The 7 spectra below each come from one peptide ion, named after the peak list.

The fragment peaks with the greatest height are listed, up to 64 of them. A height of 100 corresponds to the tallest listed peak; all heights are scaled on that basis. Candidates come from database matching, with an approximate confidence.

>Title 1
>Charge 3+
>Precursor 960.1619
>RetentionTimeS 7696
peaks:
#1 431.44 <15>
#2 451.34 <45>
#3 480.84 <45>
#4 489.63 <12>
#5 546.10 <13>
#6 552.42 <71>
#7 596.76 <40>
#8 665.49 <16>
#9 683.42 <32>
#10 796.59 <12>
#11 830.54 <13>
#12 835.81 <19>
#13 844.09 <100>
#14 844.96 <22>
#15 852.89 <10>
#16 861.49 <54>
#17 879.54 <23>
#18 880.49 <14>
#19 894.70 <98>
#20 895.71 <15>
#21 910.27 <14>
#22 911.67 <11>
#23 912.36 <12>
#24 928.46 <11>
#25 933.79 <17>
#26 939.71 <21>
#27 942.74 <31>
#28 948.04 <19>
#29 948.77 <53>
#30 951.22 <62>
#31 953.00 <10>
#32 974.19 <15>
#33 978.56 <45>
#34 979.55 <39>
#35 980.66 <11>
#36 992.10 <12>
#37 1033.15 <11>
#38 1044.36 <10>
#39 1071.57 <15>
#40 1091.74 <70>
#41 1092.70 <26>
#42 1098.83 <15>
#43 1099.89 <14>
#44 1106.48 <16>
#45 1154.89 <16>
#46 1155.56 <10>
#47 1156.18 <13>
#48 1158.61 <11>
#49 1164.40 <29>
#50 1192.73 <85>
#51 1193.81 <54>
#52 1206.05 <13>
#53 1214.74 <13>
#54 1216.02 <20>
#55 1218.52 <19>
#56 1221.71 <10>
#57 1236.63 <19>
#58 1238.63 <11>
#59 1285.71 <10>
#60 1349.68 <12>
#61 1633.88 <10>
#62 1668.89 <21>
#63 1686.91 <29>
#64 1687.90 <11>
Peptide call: [TMTpro]-LSSDATVLTPNTESSC[Carbamidomethyl]DLMTK[TMTpro]
Conf.: very strong
Not ruled out: -
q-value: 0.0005
Protein match: AP-1 complex-associated regulatory protein (AP1AR, Q63HQ0)
Location: 173-193
Neutral mass: 2877.464 Da
Fragment assignments: 844.09 = y12++; 894.70 = y13++; 1192.73 = b9; 552.42 = y2; 1091.74 = b8; 951.22 = y14++; 1193.81 = b9 iso1; 978.56 = b7; 451.34 = y1; 683.42 = y3; 1686.91 = y12; 1164.40 = b19++; 1092.70 = b8 iso1; 879.54 = b6; 665.49 = y3-H2O; 1098.83 = b18++; 1071.57 = y6; 880.49 = b6 iso1; 1214.74 = b20++; 796.59 = y4; 1033.15 = b17-H2O++; 911.67 = y5; 1158.61 = y7; 1687.90 = y12 iso1; 1633.88 = b13

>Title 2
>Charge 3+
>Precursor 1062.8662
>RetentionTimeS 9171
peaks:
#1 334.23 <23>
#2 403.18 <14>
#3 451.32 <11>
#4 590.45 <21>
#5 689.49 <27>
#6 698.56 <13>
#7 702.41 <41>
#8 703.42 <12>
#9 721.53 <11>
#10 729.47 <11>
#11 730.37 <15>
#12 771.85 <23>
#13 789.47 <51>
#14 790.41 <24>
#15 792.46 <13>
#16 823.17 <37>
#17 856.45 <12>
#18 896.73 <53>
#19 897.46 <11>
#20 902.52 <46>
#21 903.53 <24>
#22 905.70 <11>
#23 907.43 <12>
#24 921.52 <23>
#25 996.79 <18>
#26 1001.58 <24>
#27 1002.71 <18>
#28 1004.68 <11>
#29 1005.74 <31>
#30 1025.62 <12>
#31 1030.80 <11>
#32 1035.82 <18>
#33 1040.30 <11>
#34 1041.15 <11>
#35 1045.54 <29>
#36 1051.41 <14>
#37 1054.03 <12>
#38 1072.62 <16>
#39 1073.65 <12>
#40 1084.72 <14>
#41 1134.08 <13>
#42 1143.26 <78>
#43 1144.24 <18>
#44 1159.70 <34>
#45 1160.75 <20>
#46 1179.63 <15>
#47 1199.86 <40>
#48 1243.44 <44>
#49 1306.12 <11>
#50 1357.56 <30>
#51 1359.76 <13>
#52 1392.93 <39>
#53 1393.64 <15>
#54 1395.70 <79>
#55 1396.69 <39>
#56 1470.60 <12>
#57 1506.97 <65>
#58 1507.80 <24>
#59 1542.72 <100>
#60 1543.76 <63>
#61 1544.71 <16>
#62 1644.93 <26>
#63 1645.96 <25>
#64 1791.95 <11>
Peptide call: [TMTpro]-DSTLAEEESEFPSTSISAVLSDLADLR
Conf.: very strong
Not ruled out: -
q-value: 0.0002
Protein match: Ubiquitin carboxyl-terminal hydrolase 34 (USP34, Q70CQ2)
Location: 3458-3484
Neutral mass: 3185.577 Da
Fragment assignments: 1542.72 = b11; 1395.70 = b10; 1143.26 = b19++; 1506.97 = b26++; 1543.76 = b11 iso1; 896.73 = y17++; 789.47 = y7; 902.52 = y8; 1243.44 = b21++; 702.41 = y6; 1199.86 = b20++; 1392.93 = b24++; 1396.69 = b10 iso1; 823.17 = y16++; 1159.70 = y11; 1005.74 = b16-H2O++; 1357.56 = b23++; 1644.93 = y16; 1645.96 = y16 iso1; 1001.58 = y9; 790.41 = y7 iso1; 921.52 = b6; 771.85 = b11++; 590.45 = b8++ or b3-H2O; 1160.75 = y11 iso1; 1002.71 = y9 iso1; 1072.62 = y10; 1179.63 = b8; 403.18 = y3; 1084.72 = b18-H2O++; 698.56 = b10++; 1359.76 = y13; 792.46 = b5; 1073.65 = y10 iso1; 1004.68 = y19++; 905.70 = b14-H2O++; 1791.95 = y17; 721.53 = b4

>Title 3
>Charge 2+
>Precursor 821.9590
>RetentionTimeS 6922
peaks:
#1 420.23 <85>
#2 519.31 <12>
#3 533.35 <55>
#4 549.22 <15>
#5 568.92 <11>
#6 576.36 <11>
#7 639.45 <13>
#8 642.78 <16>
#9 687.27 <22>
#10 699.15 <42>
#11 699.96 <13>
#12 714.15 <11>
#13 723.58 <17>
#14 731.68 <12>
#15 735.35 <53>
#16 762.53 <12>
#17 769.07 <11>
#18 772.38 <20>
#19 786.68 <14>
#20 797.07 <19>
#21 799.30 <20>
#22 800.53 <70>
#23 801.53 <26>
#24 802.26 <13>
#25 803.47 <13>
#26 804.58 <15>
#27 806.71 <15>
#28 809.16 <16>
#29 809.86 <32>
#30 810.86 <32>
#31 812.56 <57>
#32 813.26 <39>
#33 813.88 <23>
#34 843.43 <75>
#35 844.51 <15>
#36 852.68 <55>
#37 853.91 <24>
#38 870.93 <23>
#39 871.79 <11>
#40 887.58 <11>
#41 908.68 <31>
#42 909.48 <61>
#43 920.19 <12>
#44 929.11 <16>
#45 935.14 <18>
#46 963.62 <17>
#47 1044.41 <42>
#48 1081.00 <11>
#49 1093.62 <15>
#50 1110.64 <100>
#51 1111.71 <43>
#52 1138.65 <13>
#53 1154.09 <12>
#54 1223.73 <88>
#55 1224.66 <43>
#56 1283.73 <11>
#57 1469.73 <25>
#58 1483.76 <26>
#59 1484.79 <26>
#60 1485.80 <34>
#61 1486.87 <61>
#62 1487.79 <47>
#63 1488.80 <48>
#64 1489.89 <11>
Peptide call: [TMTpro]-DLPGIPLQNESR
Conf.: strong
Not ruled out: -
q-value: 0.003
Protein match: Flap endonuclease GEN homolog 1 (GEN1, Q17RS7)
Location: 722-733
Neutral mass: 1641.903 Da
Fragment assignments: 1110.64 = y10; 1223.73 = y11; 420.23 = b1; 843.43 = y7; 800.53 = b5; 533.35 = b2; 1224.66 = y11 iso1; 1111.71 = y10 iso1; 813.26 = p-H2O++; 801.53 = b5 iso1; 1093.62 = y10-NH3; 844.51 = y7 iso1; 1138.65 = b8

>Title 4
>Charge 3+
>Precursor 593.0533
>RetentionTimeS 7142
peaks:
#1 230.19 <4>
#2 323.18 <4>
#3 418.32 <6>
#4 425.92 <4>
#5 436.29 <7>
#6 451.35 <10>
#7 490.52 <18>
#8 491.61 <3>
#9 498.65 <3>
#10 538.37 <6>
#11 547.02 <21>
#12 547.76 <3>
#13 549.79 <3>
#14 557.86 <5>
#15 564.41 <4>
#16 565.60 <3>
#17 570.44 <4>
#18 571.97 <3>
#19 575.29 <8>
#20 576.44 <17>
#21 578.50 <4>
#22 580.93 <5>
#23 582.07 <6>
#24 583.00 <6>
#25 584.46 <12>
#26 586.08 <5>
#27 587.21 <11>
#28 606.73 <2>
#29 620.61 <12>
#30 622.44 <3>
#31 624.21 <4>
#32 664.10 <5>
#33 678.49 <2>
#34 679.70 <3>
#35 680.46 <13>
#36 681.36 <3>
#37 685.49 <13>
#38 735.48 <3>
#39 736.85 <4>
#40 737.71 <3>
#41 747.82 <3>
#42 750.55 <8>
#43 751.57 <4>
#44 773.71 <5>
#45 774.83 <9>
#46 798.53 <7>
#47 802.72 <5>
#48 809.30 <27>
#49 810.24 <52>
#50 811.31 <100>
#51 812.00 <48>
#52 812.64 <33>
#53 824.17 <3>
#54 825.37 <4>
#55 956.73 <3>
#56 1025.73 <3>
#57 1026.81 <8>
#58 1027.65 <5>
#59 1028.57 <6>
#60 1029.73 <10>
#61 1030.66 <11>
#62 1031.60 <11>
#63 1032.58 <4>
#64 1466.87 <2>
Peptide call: [TMTpro]-IK[TMTpro]ELFSK[TMTpro]
Conf.: very strong
Not ruled out: -
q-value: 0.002
Protein match: Serpin B12 (SERPINB12, Q96P63)
Location: 170-176
Neutral mass: 1776.138 Da
Fragment assignments: 547.02 = b4++; 490.52 = b3++; 685.49 = y3; 680.46 = y6++; 620.61 = b5++; 587.21 = p-H2O+++; 451.35 = y1; 798.53 = y4; 418.32 = b1; 538.37 = y2; 664.10 = b6++; 425.92 = b2++

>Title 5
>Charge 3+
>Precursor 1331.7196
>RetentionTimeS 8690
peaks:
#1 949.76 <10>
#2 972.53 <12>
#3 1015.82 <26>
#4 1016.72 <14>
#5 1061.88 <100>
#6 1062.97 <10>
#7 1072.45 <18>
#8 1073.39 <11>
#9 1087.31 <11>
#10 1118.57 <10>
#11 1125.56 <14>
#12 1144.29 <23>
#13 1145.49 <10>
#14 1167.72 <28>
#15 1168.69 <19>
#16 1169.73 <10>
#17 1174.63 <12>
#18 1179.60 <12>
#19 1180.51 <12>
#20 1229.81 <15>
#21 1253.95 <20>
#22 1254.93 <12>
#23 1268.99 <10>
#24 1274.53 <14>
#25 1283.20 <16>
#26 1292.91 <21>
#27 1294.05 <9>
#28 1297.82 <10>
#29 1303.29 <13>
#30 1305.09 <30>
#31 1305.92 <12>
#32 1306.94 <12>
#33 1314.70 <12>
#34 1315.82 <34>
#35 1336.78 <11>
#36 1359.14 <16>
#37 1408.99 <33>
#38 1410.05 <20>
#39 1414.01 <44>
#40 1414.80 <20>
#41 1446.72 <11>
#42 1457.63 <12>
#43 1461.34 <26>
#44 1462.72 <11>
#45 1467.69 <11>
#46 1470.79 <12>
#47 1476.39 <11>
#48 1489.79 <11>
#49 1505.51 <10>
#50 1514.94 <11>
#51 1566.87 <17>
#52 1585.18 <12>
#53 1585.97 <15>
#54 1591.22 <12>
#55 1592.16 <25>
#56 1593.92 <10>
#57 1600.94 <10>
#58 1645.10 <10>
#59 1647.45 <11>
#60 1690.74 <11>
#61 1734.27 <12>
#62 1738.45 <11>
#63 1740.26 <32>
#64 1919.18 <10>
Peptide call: [TMTpro]-VDYIMQLPVPMDAALNK[TMTpro]EELLEYEEK[TMTpro]
Conf.: strong
Not ruled out: -
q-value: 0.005
Protein match: Ubiquitin carboxyl-terminal hydrolase 5 (USP5, P45974)
Location: 483-508
Neutral mass: 3992.137 Da
Fragment assignments: 1414.01 = y19++; 1315.82 = y17++; 1167.72 = b7; 1144.29 = y14++; 1168.69 = b7 iso1; 1470.79 = y20++

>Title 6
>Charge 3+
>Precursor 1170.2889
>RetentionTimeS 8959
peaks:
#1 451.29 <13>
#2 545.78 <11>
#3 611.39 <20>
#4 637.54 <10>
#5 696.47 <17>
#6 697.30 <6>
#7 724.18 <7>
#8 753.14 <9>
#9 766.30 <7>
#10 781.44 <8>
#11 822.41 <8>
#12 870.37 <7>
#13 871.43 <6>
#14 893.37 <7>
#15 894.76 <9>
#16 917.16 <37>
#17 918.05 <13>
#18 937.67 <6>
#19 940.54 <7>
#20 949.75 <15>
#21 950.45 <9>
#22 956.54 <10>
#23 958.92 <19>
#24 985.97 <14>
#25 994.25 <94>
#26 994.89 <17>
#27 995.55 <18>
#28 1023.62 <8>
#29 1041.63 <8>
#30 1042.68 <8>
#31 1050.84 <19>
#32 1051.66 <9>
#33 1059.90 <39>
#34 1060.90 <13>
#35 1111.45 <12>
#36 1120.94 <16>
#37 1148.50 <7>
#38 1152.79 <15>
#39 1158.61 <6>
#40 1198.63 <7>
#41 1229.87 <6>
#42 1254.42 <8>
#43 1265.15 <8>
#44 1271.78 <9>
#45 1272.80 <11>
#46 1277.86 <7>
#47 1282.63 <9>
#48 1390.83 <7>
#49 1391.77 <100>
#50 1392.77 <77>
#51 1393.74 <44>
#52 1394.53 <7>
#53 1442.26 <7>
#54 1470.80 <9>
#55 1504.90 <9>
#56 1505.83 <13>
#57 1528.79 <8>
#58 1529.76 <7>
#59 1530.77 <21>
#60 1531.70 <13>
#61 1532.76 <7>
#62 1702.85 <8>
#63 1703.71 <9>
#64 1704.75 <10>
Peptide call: [TMTpro]-FLDYLSDLC[Carbamidomethyl]VSNTTAIPVTQELIC[Carbamidomethyl]K[TMTpro]
Conf.: strong
Not ruled out: -
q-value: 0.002
Protein match: Inositol 1,4,5-trisphosphate-gated calcium channel ITPR2 (ITPR2, Q14571)
Location: 630-654
Neutral mass: 3507.845 Da
Fragment assignments: 1391.77 = y9; 994.25 = b15-H2O++; 1392.77 = y9 iso1; 1059.90 = b16++; 917.16 = b13++; 1530.77 = b10; 611.39 = y2; 696.47 = y9++; 451.29 = y1; 1531.70 = b10 iso1; 956.54 = b5; 1271.78 = b8; 753.14 = y10++; 1504.90 = y10; 1148.50 = b18-H2O++; 1158.61 = b7; 937.67 = y14-H2O++

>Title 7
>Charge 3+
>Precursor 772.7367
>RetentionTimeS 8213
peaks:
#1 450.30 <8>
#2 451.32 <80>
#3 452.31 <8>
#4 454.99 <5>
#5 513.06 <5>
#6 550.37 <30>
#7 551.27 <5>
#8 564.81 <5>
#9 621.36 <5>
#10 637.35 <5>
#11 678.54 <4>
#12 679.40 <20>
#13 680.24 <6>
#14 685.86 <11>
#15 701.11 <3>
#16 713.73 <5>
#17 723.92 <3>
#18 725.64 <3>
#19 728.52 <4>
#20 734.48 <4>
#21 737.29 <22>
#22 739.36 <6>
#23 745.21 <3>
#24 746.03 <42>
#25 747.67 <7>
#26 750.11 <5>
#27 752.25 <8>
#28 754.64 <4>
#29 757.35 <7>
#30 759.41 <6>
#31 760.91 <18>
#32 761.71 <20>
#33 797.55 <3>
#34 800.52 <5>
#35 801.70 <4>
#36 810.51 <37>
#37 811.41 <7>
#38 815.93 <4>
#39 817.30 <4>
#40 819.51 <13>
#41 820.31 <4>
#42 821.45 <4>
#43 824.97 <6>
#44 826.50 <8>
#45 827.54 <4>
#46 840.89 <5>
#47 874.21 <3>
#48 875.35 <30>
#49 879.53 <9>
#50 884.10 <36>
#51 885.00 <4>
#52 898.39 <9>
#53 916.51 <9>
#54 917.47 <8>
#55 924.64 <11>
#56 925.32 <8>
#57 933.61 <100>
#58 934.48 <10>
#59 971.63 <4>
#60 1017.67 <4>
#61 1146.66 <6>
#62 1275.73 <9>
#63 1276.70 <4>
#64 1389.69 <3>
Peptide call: [TMTpro]-DYSFVTEENTFEVK[TMTpro]
Conf.: very strong
Not ruled out: -
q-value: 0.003
Protein match: Tyrosine-protein phosphatase non-receptor type 13 (PTPN13, Q12923)
Location: 1490-1503
Neutral mass: 2315.188 Da
Fragment assignments: 933.61 = b13++; 451.32 = y1; 746.03 = b10++; 810.51 = b11-H2O++; 884.10 = b12++; 875.35 = b12-H2O++; 550.37 = y2; 737.29 = b10-H2O++ or b10-NH3++; 679.40 = y3; 819.51 = b11++; 924.64 = b13-H2O++; 898.39 = b5-H2O; 1275.73 = b8; 916.51 = b5; 452.31 = y1 iso1; 826.50 = y4; 1146.66 = b7; 680.24 = y3 iso1; 564.81 = b7-H2O++; 551.27 = y2 iso1; 827.54 = y4 iso1; 817.30 = b4; 1276.70 = b8 iso1; 1389.69 = b9; 701.11 = y9++

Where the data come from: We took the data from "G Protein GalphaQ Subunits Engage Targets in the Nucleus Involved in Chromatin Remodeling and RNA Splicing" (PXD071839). Taxon: Homo sapiens. The sample: strain: HEK293A; material: cells; extract: streptavidin pulldown of biotinylated proteins; multiplexed conditions: Galphaq(Q209L)-TurboID, Galphaq(wild type)-TurboID, TurboID-CaaX control. Protein cleavage by trypsin. For these measurements the instrument was Orbitrap Fusion and fragmentation was done by CID. Fragments were measured at unit resolution, so match them within 0.5 m/z.